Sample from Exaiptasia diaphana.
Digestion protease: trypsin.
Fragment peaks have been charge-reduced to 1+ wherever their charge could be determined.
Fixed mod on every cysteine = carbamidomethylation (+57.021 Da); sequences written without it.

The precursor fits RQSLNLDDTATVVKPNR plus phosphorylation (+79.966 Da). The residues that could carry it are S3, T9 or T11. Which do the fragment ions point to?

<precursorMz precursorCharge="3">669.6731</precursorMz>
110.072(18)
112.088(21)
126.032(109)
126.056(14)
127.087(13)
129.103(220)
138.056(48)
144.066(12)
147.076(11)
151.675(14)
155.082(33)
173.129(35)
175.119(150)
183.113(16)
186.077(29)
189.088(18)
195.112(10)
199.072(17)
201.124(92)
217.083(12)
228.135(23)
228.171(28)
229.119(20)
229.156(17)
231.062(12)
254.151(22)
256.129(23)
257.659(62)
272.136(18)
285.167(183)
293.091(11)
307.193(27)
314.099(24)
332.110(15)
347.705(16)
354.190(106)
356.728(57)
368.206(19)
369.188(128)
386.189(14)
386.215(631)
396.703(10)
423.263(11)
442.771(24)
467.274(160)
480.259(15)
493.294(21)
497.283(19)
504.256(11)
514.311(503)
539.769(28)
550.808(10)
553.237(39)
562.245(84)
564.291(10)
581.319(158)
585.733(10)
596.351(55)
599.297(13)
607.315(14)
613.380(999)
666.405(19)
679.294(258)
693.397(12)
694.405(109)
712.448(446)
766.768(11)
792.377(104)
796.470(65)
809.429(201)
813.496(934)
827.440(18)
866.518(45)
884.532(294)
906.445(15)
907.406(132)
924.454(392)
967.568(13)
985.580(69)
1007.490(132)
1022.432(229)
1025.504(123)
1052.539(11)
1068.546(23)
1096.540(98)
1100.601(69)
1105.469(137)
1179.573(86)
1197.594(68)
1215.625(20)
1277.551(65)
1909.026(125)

So it is S3: RQS(ph)LNLDDTATVVKPNR. The site that agrees with b5+ at 679.294, b7+ at 907.406 and b8+ at 1022.432 is S3 and not T9. It is S3, and not T11, that fits b5+ at 679.294, y7+ at 813.496 and y8+ at 884.532.

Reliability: near certain, 99%
Assignments: R-NH3 immonium at 112.088; internal TV-CO at 173.129; y1+ at 175.119; internal TV-H2O at 183.113; internal DT-CO at 189.088; internal DT-H2O at 199.072; internal TV at 201.124; internal DT at 217.083; internal LN at 228.135; internal VK at 228.171; internal LD at 229.119; internal DD at 231.062; y4++ at 257.659; y2-NH3+ at 272.136; b2+ at 285.167; y5++ at 307.193; internal DDT-H2O at 314.099; internal DDT at 332.110; b6-H3PO4++ at 347.705; b3-H3PO4+ at 354.190; y6++ at 356.728; y3-H2O+ at 368.206; y3-NH3+ at 369.188; y3+ at 386.215; y8++ at 442.771; b4-H3PO4+ at 467.274; y9++ at 493.294; y4-NH3+ at 497.283; y4+ at 514.311; y10++ at 550.808; b9-H2O++ at 553.237; b9++ at 562.245; b5-H3PO4+ at 581.319; y5-NH3+ at 596.351; b11-H3PO4++ at 599.297; y5+ at 613.380; b5+ at 679.294; b6-H3PO4+ at 694.405; y6+ at 712.448; b6+ at 792.377; y7-NH3+ at 796.470; b7-H3PO4+ at 809.429; y7+ at 813.496; y8-H2O+ at 866.518; y8+ at 884.532; b7+ at 907.406; b8-H3PO4+ at 924.454; y9-H2O+ at 967.568; y9+ at 985.580; b8+ at 1022.432; b9-H3PO4+ at 1025.504; b10-H3PO4+ at 1096.540; y10+ at 1100.601; b9-H2O+ at 1105.469; b11-H3PO4+ at 1197.594; y11+ at 1215.625; b11-H2O+ at 1277.551